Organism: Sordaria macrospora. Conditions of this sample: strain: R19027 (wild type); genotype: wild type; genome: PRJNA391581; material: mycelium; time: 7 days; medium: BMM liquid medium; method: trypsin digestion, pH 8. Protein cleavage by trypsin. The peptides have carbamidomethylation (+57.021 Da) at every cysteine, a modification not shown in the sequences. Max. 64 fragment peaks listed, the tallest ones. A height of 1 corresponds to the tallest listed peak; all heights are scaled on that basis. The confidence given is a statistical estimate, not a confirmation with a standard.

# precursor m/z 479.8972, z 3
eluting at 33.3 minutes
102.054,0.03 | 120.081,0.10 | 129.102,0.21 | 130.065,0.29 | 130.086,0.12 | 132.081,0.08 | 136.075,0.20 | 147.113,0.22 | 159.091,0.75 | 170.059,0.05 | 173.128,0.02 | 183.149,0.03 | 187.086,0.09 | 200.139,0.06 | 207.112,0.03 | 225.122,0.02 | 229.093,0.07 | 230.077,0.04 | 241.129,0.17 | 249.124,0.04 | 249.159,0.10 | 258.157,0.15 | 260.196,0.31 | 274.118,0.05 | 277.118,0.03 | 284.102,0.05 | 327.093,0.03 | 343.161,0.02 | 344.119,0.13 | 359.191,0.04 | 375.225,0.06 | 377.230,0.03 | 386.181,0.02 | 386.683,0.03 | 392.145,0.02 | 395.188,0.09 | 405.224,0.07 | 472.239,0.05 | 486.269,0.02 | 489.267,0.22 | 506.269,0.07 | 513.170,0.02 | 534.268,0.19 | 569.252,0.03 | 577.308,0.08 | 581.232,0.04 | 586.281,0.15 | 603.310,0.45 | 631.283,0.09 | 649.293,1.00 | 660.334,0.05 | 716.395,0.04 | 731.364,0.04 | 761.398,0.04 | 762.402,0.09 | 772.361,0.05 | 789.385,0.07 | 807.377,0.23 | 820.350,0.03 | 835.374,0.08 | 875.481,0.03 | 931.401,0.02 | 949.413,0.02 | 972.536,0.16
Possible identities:
* TRFEDWNNDLK (0.99)
Mods: none | Chemical formula: C63H92N18O21 | Theoretical neutral mass: 1436.6684 Da | Precursor mass error: +0.9 ppm | Intensity explained: 74% | Bond coverage: 9 of 10 | Taxon: Sordaria macrospora | Stretches of unproven order: T1-R2
Fragment ions: 102.054 = imm. E; 120.081 = imm. F; 129.102 = y_1-H2O; 130.086 = y_1-NH3; 147.113 = y_1; 159.091 = imm. W; 229.093 = internal NN; 230.077 = internal ND; 241.129 = b_2-NH3; 249.124 = internal FE-CO; 258.157 = b_2; 260.196 = y_2; 277.118 = internal FE; 343.161 = internal NDL; 344.119 = internal NND; 375.225 = y_3; 377.230 = a_3; 386.683 = y_6-NH3(2+); 392.145 = internal FED; 405.224 = b_3; 472.239 = y_4-NH3; 489.267 = y_4; 506.269 = a_4; 534.268 = b_4; 581.232 = b_9-NH3(2+); 586.281 = y_5-NH3; 603.310 = y_5; 631.283 = b_5-H2O; 649.293 = b_5; 772.361 = y_6-NH3; 789.385 = y_6; 807.377 = a_6; 835.374 = b_6; 931.401 = b_7-H2O; 949.413 = b_7